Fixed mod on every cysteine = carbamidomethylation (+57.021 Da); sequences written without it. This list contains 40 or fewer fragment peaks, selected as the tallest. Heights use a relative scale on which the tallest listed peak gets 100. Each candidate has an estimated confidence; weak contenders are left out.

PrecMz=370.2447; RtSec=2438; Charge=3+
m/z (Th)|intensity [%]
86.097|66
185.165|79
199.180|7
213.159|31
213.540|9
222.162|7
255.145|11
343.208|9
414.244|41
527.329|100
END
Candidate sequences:
1. IVVIPQGVRK (60%)
2. another sequence or form (40%)
Measured neutral mass: 1107.712 Da
Peak annotations: 213.159: b_2 | 185.165: a_2 | 86.097: imm(L/I)

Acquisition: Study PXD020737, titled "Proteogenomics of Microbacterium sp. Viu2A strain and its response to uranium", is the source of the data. Sample: Microbacterium sp. Shotgun proteomics of the bacterium Microbacterium sp. Viu2A exposed to 10 µM uranyl nitrate versus an unexposed control. Cells were sampled 30 min, 4 h and 24 h after exposure, and proteins were identified against a database derived from the strain's complete genome. Conditions of this sample: strain: Viu2A. Digestion enzyme: trypsin. The peptides were measured on Q Exactive HF.